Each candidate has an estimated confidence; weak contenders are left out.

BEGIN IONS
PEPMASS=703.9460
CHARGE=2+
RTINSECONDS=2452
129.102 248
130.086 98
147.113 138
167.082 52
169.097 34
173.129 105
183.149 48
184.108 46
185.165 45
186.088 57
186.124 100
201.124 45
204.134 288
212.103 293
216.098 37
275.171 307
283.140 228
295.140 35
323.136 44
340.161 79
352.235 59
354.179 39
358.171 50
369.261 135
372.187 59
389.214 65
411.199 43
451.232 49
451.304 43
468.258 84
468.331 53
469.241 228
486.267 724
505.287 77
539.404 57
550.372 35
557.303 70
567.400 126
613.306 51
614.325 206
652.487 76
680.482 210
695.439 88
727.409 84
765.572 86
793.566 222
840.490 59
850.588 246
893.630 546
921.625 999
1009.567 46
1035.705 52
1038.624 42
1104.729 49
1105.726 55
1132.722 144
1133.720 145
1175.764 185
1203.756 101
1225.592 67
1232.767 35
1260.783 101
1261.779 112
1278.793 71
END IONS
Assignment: VLRVVLLGAPNAGK
Match confidence: confident
Also possible: n/a
Modified residues: none; Theoretical neutral mass: 1405.8769 Da; Explained intensity: 88%; Protein match: GTPase Era, mitochondrial (ERAL1, O75616); Residues: 113-126; Protein's organism: Homo sapiens; Stretches of unproven order: V1-R3
Peak identities:
921.625  b9
486.267  y5
893.630  a9
275.171  y3
212.103  internal PN
204.134  y2
129.102  y1-H2O
850.588  b8
469.241  y5-NH3
283.140  internal APN
793.566  b7
680.482  b6
614.325  y7
1175.764  a12
1133.720  b11 isotope
1132.722  b11
147.113  y1
369.261  b3
567.400  b5
1261.779  b13 isotope
1203.756  b12
1260.783  b13
186.124  y2-H2O
130.086  y1-NH3
695.439  precursor-NH3++
765.572  a7
727.409  y8
340.161  internal GAPN
652.487  a6
557.303  y6
389.214  y4
840.490  y9
372.187  y4-NH3
352.235  b3-NH3
186.088  internal NA
539.404  a5
1105.726  a11 isotope
468.331  b4
1104.729  a11
184.108  internal PN-CO
185.165  a2
451.304  b4-NH3
1038.624  y11
354.179  internal APNA
550.372  b5-NH3
169.097  internal AP

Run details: The sample originates from Homo sapiens. Cleaved with trypsin. The fragments were produced by HCD.